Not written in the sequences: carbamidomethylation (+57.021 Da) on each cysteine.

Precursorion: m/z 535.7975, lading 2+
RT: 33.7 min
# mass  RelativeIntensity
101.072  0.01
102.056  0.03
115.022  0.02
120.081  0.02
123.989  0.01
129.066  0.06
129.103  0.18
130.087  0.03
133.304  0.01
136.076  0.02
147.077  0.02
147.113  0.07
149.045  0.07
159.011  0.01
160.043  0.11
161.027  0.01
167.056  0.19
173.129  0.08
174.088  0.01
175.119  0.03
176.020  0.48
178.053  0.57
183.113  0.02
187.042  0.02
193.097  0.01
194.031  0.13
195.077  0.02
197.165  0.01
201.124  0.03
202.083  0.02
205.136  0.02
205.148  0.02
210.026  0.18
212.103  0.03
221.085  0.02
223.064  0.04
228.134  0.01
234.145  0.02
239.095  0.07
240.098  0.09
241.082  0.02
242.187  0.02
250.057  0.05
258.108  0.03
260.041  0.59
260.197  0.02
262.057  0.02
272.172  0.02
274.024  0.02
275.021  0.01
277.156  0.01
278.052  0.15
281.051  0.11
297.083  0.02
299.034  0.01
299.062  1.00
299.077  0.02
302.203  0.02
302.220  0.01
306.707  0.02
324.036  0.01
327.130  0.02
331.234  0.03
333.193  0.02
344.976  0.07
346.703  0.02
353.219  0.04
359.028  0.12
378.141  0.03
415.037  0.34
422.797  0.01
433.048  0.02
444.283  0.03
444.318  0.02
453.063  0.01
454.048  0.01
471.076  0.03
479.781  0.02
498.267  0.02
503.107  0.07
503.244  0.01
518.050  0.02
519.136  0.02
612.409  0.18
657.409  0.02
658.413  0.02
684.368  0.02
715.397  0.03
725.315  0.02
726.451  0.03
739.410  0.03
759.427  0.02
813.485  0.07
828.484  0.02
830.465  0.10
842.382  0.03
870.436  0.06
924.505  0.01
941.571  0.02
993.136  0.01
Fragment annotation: 147.113 y1 +K, 260.197 y2 +I, 331.234 y3 +A, 444.318 y4 +L, 612.409 y6 +PA, 306.707 y6^2+, 726.451 y7 +N, 813.485 y8 +S, 258.108 b2 +EQ, 129.103 y1-H2O, 130.087 y1-NH3, 242.187 y2-H2O, 240.098 b2-H2O, 241.082 b2-NH3, 327.130 b3-H2O, 102.056 a1, 101.072 imm Q
Candidates, best first:
  EQSNPALAIK (prob. 90%)
Modified residues: none; Mass error: +3.4 ppm; Intensity explained: 13%; Bonds covered: 7 of 9; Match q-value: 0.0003; Protein: Cyclin-dependent kinase 7 (CDK7, P50613); Protein positions: 319-328; Measured neutral mass: 1069.580 Da; Order taken from the database: E1-Q2, P5-A6

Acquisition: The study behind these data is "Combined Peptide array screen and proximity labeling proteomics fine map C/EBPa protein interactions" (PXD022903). Material from Homo sapiens was analysed. Conditions of this sample: strain: NB4; material: cells; extract: neutravidin pulldown of biotinylated proteins; method: BioID, label-free DDA, Q Exactive HF-X. The sample was digested using trypsin. The technique used to fragment the peptides was HCD.